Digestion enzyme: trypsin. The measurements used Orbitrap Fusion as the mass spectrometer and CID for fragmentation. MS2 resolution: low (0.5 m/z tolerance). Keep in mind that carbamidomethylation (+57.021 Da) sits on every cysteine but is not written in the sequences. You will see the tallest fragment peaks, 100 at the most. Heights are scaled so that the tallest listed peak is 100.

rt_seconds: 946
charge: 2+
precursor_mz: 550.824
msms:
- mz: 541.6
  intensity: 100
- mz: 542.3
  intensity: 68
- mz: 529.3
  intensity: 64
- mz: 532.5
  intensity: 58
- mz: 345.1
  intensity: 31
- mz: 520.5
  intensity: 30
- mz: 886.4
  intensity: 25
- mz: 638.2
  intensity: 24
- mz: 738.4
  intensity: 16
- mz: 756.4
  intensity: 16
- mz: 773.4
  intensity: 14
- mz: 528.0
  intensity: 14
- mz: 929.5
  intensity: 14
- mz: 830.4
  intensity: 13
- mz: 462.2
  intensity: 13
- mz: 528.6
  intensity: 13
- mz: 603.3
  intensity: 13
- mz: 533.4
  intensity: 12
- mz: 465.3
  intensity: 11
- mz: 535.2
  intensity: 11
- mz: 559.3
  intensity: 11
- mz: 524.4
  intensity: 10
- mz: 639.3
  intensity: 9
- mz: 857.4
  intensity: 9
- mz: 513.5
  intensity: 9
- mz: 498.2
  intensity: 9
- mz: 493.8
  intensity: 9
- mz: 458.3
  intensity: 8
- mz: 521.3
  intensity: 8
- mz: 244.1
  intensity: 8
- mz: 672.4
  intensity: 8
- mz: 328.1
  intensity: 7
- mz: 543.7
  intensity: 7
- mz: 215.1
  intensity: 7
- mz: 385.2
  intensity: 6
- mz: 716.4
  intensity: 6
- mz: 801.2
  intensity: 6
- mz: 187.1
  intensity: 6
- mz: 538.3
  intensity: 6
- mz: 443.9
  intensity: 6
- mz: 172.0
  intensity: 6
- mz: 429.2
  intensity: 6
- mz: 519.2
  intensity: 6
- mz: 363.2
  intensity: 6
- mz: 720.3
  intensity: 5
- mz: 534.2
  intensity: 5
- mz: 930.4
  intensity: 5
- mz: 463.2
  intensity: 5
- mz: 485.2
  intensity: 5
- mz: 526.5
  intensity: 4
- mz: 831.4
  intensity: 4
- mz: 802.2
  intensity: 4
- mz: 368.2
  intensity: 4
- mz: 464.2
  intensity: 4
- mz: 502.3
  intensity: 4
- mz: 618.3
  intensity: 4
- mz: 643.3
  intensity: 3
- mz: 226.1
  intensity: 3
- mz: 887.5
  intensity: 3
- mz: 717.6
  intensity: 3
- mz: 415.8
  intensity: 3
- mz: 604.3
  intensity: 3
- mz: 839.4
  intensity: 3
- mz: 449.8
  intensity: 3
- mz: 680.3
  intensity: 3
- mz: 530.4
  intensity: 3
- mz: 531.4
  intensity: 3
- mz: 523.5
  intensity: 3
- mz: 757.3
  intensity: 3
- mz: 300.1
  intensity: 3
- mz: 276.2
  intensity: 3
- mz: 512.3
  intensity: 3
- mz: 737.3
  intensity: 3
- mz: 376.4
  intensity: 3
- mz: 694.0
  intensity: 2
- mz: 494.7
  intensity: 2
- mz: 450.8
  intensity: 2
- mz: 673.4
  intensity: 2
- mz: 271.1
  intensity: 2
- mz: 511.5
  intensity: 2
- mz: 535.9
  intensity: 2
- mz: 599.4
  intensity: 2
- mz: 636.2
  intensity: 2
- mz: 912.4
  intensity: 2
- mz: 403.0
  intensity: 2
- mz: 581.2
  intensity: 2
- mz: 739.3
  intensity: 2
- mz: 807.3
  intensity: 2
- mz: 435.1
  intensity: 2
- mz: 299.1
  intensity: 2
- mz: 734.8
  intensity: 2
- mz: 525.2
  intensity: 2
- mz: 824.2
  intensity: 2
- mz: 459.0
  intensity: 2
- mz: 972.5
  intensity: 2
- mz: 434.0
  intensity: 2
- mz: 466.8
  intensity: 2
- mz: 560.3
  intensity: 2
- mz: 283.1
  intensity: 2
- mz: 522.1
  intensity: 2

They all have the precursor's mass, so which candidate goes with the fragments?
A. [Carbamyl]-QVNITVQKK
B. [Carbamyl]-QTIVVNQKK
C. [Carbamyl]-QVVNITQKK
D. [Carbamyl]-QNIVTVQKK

A, which is [Carbamyl]-QVNITVQKK.

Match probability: 90%
Identified fragments: b1 = 172.0 | b2 = 271.1 | b3-NH3 = 368.2 | y8++ = 465.3 | y4-NH3 = 485.2 | b4 = 498.2 | y4 = 502.3 | parent-H2O++ = 541.6 | b5-H2O = 581.2 | y5 = 603.3 | y5 isotope = 604.3 | b6-H2O = 680.3 | y6 = 716.4 | y6 isotope = 717.6 | y7 = 830.4 | y7 isotope = 831.4 | y8 = 929.5 | y8 isotope = 930.4